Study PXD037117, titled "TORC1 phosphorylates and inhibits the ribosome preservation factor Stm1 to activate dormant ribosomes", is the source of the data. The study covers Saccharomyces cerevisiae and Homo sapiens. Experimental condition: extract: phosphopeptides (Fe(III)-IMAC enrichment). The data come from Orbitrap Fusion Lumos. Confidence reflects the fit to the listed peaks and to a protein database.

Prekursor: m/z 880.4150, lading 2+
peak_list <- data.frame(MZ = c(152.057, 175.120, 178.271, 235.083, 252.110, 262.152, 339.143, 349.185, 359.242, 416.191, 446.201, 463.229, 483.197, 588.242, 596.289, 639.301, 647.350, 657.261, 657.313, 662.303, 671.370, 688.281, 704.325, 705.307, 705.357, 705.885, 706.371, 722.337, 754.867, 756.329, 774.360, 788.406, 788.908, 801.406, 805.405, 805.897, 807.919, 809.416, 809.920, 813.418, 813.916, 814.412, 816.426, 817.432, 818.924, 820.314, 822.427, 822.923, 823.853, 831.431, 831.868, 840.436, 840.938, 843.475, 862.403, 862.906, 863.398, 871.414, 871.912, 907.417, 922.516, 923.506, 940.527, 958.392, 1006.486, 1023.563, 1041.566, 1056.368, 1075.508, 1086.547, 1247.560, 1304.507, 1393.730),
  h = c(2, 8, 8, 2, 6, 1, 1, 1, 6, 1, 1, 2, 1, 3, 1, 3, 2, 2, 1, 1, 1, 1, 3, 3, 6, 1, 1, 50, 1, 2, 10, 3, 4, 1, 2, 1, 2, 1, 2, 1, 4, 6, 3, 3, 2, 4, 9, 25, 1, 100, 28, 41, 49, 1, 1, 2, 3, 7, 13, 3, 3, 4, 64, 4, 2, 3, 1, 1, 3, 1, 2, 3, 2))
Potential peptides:
- NHSGSRT(ph)PPVALNSSR - 98%
Mods: phosphorylation on T7
Molecular formula: C68H115N26O27P
Observed mass: 1758.815 Da
Order not fixed by the main ion series: N1-H2, G4-S5, P9-V10, A11-L12
Peaks accounted for:
175.12 y(1)
235.08 b(2)-NH3
252.11 b(2)
262.15 y(2)
339.14 b(3)
349.19 y(3)
446.20 y(4)-NH3
463.23 y(4)
483.20 b(5)
639.30 b(6)
647.35 y(6)
705.89 y(14)-H3PO4 2+
722.34 b(7)-H3PO4
754.87 y(14) 2+
820.31 b(7)
831.43 p-H3PO4 2+
843.48 y(8)
871.41 p-H2O 2+
871.91 p-NH3 2+
922.52 y(9)-H2O
923.51 y(9)-NH3
940.53 y(9)
1023.56 y(10)-H3PO4
1086.55 b(11)-H3PO4